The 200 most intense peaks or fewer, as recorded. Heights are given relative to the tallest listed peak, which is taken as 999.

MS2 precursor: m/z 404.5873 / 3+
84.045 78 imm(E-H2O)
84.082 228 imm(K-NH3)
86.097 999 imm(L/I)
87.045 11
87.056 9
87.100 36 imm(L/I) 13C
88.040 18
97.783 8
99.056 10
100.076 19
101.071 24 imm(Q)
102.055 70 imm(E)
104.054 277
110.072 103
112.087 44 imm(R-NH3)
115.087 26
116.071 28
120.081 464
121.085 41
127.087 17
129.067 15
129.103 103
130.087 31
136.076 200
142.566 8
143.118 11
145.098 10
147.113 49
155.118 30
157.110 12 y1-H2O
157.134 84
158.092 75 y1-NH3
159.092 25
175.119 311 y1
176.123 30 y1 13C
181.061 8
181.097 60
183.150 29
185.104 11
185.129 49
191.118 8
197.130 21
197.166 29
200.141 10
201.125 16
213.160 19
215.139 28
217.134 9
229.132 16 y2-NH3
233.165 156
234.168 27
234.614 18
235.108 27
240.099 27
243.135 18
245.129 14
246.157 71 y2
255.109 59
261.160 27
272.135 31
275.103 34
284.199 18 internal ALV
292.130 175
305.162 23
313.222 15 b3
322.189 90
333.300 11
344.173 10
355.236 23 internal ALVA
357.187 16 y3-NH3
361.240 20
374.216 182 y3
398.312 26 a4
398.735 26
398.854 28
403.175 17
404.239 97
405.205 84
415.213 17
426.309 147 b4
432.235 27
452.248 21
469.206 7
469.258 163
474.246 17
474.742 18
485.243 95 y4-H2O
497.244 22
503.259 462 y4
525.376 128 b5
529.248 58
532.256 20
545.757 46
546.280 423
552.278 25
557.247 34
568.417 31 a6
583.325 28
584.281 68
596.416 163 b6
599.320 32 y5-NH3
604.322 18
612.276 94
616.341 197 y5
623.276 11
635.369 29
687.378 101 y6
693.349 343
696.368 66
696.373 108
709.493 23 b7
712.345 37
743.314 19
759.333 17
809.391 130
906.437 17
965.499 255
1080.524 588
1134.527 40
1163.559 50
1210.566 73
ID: KLALVALEQAR
Chance of being right: 99%
Mods: none | Share of listed intensity explained: 39% | Bond coverage: 8 of 10 | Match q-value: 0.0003 | Source protein: GNAT family N-acetyltransferase (HWQ14_07575, A0A7H8UCD6) | Protein positions: 107-117 | Species: Enterobacter cloacae | Precursor neutral mass: 1210.740 Da

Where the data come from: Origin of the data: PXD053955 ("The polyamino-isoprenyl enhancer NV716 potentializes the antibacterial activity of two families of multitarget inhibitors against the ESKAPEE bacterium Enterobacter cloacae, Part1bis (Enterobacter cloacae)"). Species of origin: Enterobacter cloacae. The sample: strain: ATCC 23355; material: cell lysate; extract: streptavidin enrichment of click-labelled proteins. Protease for the digest: trypsin. The spectra were recorded on Q Exactive Plus. Charge deconvolution was applied to those fragments whose charge was readable.